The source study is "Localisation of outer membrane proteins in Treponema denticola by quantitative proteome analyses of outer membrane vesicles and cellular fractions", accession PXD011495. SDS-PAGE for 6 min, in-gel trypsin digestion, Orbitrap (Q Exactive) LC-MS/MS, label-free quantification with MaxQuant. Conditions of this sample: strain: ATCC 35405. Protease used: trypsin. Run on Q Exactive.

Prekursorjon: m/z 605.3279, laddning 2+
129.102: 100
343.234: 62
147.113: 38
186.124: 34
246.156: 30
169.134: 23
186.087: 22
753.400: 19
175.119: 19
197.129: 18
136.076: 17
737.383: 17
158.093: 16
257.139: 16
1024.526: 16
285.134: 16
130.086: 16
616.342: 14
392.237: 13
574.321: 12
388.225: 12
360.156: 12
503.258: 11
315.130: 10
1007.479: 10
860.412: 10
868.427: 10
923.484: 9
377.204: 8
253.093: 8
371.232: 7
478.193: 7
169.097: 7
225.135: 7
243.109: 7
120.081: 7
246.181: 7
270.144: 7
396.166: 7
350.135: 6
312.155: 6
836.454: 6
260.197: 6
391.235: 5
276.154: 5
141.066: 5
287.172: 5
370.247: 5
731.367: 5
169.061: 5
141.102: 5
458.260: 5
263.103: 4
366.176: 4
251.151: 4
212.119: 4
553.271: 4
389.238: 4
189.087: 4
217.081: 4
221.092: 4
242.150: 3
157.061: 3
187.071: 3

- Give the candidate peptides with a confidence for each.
  GKTSVYGEQLK
Posterior probability: 99%
Runners-up: none

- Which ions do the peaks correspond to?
  - y1, 147.113
- y2, 260.197
- y5, 574.321
- y6, 737.383
- y7, 836.454
- y8, 923.484
- y9, 1024.526
- b2, 186.124
- b3, 287.172
- y1-H2O, 129.102
- y1-NH3, 130.086
- y3-H2O, 370.247
- y3-NH3, 371.232
- b2-NH3, 169.097
- b3-NH3, 270.144
- int. GEQ, 315.130
- int. YGE, 350.135
- int. YGEQ, 478.193
- Imm-Y, 136.076

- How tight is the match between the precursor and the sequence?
  Error +0.9 ppm vs. calculated m/z 605.3273.

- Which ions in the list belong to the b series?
  b2 and b3.